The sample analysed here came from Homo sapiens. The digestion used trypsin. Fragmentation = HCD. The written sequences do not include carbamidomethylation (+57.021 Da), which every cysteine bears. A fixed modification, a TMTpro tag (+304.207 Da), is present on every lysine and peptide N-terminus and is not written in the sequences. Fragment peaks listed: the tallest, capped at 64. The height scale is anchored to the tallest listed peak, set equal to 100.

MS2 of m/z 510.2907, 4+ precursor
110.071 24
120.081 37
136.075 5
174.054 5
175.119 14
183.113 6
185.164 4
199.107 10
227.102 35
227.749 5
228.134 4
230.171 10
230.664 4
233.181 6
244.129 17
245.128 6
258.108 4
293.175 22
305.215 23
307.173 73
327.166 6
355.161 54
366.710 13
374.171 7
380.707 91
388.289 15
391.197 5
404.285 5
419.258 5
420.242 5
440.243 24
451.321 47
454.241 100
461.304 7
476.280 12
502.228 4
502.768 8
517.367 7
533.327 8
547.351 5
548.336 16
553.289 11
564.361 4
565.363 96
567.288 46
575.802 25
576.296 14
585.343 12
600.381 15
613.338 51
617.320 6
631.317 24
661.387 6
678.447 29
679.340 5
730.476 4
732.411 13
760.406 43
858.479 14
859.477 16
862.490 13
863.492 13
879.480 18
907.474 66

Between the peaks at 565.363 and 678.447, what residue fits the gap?
That is a gap of 113.084, so it matches leucine or isoleucine (L/I) (residue mass 113.084).

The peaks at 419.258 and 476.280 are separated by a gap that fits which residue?
The step is 57.022; glycine (G) has residue mass 57.021 and matches it.

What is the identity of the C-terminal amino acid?
K (lysine).

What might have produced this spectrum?
NGHFFPEQVLNK
Chance of being right: 99%

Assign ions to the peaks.
454.24 is b5^2+; 565.36 is y2; 380.71 is b4^2+; 307.17 is b3^2+; 907.47 is b5; 355.16 is int(PEQ); 613.34 is b3; 451.32 is y1; 567.29 is b7^2+; 760.41 is b4; 120.08 is imm(F); 227.10 is int(PE); 678.45 is y3; 110.07 is imm(H); 631.32 is b8^2+; 305.22 is cleaved tag; 879.48 is a5; 548.34 is y2-17; 732.41 is a4; 476.28 is b2; 585.34 is a3; 199.11 is int(PE-28); 502.77 is b6^2+; 374.17 is int(FPE); 245.13 is int(FP); 419.26 is b1; 547.35 is y2-18; 228.13 is int(QV); 258.11 is int(EQ); 502.23 is int(FPEQ)

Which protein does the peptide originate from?
Phosphoinositide 3-kinase regulatory subunit 4 (PIK3R4, Q99570), residues 269 to 280.

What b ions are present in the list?
b1, b2, b3, b4, b5, b6, b7 and b8.

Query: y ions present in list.
y1, y2 and y3.

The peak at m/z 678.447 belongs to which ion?
The peak at m/z 678.447 belongs to y3, i.e. the last 3 residues (LNK), charge 1+.